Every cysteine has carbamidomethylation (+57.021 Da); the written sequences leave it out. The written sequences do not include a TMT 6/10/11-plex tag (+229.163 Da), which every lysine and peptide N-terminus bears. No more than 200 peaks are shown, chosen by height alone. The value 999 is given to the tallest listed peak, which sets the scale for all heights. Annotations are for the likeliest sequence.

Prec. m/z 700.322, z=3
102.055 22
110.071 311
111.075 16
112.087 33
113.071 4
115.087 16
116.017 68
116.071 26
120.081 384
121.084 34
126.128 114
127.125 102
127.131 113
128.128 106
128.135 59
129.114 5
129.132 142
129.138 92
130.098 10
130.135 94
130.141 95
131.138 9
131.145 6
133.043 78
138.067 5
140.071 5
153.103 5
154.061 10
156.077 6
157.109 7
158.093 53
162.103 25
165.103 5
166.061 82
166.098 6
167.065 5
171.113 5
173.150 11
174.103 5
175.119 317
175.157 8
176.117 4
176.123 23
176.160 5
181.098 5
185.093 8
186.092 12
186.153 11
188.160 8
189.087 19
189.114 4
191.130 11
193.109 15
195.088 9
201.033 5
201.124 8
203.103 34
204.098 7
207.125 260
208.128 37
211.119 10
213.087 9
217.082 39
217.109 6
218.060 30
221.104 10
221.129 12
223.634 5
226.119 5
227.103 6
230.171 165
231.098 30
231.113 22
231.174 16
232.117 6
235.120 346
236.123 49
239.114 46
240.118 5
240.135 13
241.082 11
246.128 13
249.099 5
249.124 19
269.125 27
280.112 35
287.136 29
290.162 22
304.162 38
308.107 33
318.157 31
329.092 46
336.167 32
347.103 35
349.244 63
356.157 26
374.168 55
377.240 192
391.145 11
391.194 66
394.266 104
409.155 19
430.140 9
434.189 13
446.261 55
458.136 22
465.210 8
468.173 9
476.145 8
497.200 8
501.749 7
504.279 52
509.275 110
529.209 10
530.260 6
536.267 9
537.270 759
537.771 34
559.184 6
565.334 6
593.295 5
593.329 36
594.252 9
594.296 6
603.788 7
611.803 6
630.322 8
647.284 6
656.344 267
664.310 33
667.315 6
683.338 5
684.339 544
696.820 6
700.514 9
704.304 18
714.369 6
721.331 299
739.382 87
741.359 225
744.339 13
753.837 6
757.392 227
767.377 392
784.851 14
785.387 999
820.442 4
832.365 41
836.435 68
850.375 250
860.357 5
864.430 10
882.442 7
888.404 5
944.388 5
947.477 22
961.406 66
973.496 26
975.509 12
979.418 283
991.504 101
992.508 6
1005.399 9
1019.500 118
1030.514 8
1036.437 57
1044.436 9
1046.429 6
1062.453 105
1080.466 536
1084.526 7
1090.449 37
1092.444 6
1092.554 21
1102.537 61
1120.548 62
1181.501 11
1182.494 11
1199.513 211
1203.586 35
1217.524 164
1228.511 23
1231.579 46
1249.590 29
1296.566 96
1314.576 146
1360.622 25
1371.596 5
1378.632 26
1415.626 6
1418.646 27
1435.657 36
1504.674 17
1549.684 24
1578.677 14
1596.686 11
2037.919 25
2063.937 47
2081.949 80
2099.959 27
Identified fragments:
- y1 +R, 175.119
- y2 +E, 304.162
- y3 +S, 391.194
- y4 +L, 504.279
- y5 +C, 664.310
- y6 +G, 721.331
- y7 +E, 850.375
- y8 +E, 979.418
- y9 +T, 1080.466
- y10 +H, 1217.524
- y11 +P, 1314.576
- y12 +T, 1415.626
- b1 +F, 377.240
- b2 +C, 537.270
- b3 +F, 684.339
- b4 +T, 785.387
- b5 +P, 882.442
- b6 +H, 1019.500
- b7 +T, 1120.548
- b8 +E, 1249.590
- b9 +E, 1378.632
- b10 +G, 1435.657
- y1-H2O, 157.109
- y1-NH3, 158.093
- y2-NH3, 287.136
- y3-NH3, 374.168
- y5-NH3, 647.284
- y6-NH3, 704.304
- y7-H2O, 832.365
- y8-H2O, 961.406
- y9-H2O, 1062.453
- y10-H2O, 1199.513
- y11-H2O, 1296.566
- b4-H2O, 767.377
- b5-H2O, 864.430
- b7-H2O, 1102.537
- b8-H2O, 1231.579
- b9-H2O, 1360.622
- a1, 349.244
- a2, 509.275
- a3, 656.344
- a4, 757.392
- a6, 991.504
- a7, 1092.554
- internal SE-CO, 189.087
- internal LS, 201.124
- internal TE-CO, 203.103
- internal PH-CO, 207.125
- internal HT-CO, 211.119
- internal TE-H2O, 213.087
- internal SE, 217.082
- internal GC, 218.060
- internal HT-H2O, 221.104
- internal FT-CO, 221.129
- internal TE, 231.098
- internal FT-H2O, 231.113
- internal PH, 235.120
- internal HT, 239.114
- internal FT, 249.124
- internal CF-CO, 280.112
- internal CF, 308.107
- internal TPH-H2O, 318.157
- internal EGC-H2O, 329.092
- internal TPH, 336.167
- internal EGC, 347.103
- internal CFT-H2O, 391.145
- internal CFT, 409.155
- internal PHTE, 465.210
- internal EEGC, 476.145
- internal HTEE, 497.200
- internal PHTEE, 594.252
- imm E, 102.055
- imm H, 110.071
- imm R-NH3, 112.087
- imm F, 120.081
- imm R, 129.114
- imm C(cam), 133.043
- intact tag, 230.171
- tag reporter, 126.128
- tag reporter, 127.125
- tag reporter, 127.131
- tag reporter, 128.128
- tag reporter, 128.135
- tag reporter, 129.132
- tag reporter, 129.138
- tag reporter, 130.135
- tag reporter, 130.141
- tag reporter, 131.138
- tag reporter, 131.145
- imm H M+1, 111.075
- imm F M+1, 121.084
- y1 M+1, 176.123
- internal PH-CO M+1, 208.128
- intact tag M+1, 231.174
- internal FT-H2O M+1, 232.117
- internal PH M+1, 236.123
- internal HT M+1, 240.118
- a6 M+1, 992.508
Top hit: FCFTPHTEEGCLSER
Posterior probability: 99%
Modified residues: only the fixed ones
Formula: C87[13C]4H136N23[15N]O29S2
Calculated monoisotopic mass: 2097.9451 Da
Explained intensity: 84%
Cleavages seen: 14 of 14
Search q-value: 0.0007
Species: Homo sapiens
Precursor neutral mass: 2097.944 Da
Order taken from the database: none

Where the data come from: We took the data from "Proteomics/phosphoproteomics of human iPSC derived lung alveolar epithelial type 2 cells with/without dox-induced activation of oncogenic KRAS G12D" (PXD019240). Source organism: Homo sapiens. Sample conditions: strain: iPSC line with NKX2-1 GFP and SFTPC tdTomato reporters; material: iPSC-derived alveolar epithelial type 2 cells; genotype: doxycycline-inducible KRAS G12D in AAVS1; extract: whole proteome; tmt mix: doxycycline vs vehicle. The protease here was trypsin. The mass spectrometer used for acquisition was Q Exactive HF-X. These are deconvoluted peaks, so an ion of higher charge, the precursor included, can appear at its 1+ m/z.